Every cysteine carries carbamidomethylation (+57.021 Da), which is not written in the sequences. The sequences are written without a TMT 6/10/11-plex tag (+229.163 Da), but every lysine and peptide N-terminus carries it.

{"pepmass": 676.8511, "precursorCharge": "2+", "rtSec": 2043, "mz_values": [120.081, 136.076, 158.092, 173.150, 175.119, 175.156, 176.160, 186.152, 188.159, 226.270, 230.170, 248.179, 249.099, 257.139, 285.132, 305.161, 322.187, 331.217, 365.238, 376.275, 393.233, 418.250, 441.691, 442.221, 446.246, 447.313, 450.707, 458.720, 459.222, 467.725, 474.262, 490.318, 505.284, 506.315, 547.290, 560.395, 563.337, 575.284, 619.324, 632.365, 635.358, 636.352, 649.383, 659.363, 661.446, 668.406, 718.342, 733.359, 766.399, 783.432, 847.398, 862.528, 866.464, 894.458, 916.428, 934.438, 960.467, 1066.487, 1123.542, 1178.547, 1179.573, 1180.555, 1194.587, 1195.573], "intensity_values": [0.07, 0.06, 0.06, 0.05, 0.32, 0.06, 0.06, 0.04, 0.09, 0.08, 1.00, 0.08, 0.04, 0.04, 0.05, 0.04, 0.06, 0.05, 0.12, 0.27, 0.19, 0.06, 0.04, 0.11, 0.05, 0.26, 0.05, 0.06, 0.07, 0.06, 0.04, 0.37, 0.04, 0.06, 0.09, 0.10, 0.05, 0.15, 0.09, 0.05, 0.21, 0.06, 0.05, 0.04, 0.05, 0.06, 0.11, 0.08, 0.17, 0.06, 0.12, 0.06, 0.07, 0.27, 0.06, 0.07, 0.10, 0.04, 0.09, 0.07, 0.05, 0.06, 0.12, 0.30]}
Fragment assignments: 175.119 is y1 | 322.187 is y2 | 718.342 is y5 | 960.467 is y7 | 393.233 is b1 | 506.315 is b2 | 635.358 is b3 | 766.399 is b4 | 894.458 is b5 | 158.092 is y1-NH3 | 305.161 is y2-NH3 | 442.221 is y3-NH3 | 365.238 is a1 | 866.464 is a5 | 120.081 is Imm-F | 136.076 is Imm-Y | 230.170 is intact tag
Candidates: {"YIEMQHFR": "very high"}
Modified residues: only the fixed ones; Monoisotopic mass: 1351.6910 Da; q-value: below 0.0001; Source protein: ATP-dependent DNA/RNA helicase DHX36 (DHX36, Q9H2U1); Protein positions: 197-204; Precursor neutral mass: 1351.688 Da

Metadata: The analysed material came from Homo sapiens. Conditions of this sample: strain: SaOS-2; material: osteosarcoma cells; tmt mix: MST4 overexpression and empty vector control, three replicates each. The peptides come from proteins digested with trypsin. The instrument was Orbitrap Fusion, and the fragmentation method was HCD.